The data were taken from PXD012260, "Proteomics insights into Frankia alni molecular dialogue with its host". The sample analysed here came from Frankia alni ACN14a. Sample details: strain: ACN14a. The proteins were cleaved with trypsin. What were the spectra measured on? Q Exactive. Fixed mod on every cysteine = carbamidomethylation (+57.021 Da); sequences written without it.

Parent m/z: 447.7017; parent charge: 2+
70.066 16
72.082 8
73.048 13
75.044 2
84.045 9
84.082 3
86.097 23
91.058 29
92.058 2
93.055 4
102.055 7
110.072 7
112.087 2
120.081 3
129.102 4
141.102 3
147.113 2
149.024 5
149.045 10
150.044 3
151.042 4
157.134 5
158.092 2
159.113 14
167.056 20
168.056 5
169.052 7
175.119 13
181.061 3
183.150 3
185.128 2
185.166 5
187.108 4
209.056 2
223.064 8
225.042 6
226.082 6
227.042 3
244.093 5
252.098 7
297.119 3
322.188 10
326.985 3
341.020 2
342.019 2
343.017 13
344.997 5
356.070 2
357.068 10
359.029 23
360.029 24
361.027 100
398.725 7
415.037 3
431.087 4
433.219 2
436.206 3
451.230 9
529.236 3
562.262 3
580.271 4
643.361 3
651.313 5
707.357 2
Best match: ENAEEFR (90%)
Mods: none
Formula: C37H55N11O15
Mass error: +1.0 ppm
Explained intensity: 16%
Bond coverage: 5 of 6
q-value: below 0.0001
Protein match: Uncharacterized protein (FRAAL2211, Q0RNM6)
Location: 179-185
Annotation:
70.066 16 ?
72.082 8 ?
73.048 13 ?
75.044 2 ?
84.045 9 imm E-H2O
84.082 3 ?
86.097 23 ?
91.058 29 ?
92.058 2 ?
93.055 4 ?
102.055 7 a1
110.072 7 ?
112.087 2 imm R-NH3
120.081 3 imm F
129.102 4 ?
141.102 3 ?
147.113 2 ?
149.024 5 ?
149.045 10 ?
150.044 3 ?
151.042 4 ?
157.134 5 ?
158.092 2 y1-NH3
159.113 14 ?
167.056 20 ?
168.056 5 ?
169.052 7 ?
175.119 13 y1
181.061 3 ?
183.150 3 ?
185.128 2 ?
185.166 5 ?
187.108 4 ?
209.056 2 ?
223.064 8 ?
225.042 6 ?
226.082 6 b2-H2O
227.042 3 ?
244.093 5 b2
252.098 7 ?
297.119 3 b3-H2O
322.188 10 y2
326.985 3 ?
341.020 2 ?
342.019 2 ?
343.017 13 ?
344.997 5 ?
356.070 2 ?
357.068 10 ?
359.029 23 ?
360.029 24 ?
361.027 100 ?
398.725 7 ?
415.037 3 ?
431.087 4 ?
433.219 2 y3-H2O
436.206 3 ?
451.230 9 y3
529.236 3 ?
562.262 3 y4-H2O
580.271 4 y4
643.361 3 ?
651.313 5 y5
707.357 2 ?